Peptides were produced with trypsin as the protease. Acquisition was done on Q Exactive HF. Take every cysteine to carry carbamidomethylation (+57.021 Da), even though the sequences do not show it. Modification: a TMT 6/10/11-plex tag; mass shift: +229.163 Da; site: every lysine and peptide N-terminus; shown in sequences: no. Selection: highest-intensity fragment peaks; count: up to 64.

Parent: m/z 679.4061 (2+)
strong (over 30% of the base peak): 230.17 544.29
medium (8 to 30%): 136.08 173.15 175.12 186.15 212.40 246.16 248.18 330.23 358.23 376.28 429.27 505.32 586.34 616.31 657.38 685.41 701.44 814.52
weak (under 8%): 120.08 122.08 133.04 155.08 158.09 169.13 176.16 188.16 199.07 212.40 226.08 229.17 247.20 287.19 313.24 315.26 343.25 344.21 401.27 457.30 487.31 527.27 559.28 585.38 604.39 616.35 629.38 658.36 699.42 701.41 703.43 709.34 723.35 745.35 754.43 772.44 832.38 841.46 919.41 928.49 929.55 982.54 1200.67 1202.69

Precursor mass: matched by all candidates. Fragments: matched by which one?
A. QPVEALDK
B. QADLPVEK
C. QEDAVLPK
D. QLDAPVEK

Candidate B: QADLPVEK. Totals of matched b and y ions: 5 for A, 12 for B, 3 for C and 9 for D.

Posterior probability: 99%
Peaks accounted for:
- whole tag, 230.17
- a1, 330.23
- b1, 358.23
- y1, 376.28
- a2, 401.27
- b2, 429.27
- y2-H2O, 487.31
- y2, 505.32
- b3-NH3, 527.27
- b3, 544.29
- y3, 604.39
- a4, 629.38
- b4, 657.38
- y4, 701.44
- b5, 754.43
- y5, 814.52
- y6, 929.55
- b7, 982.54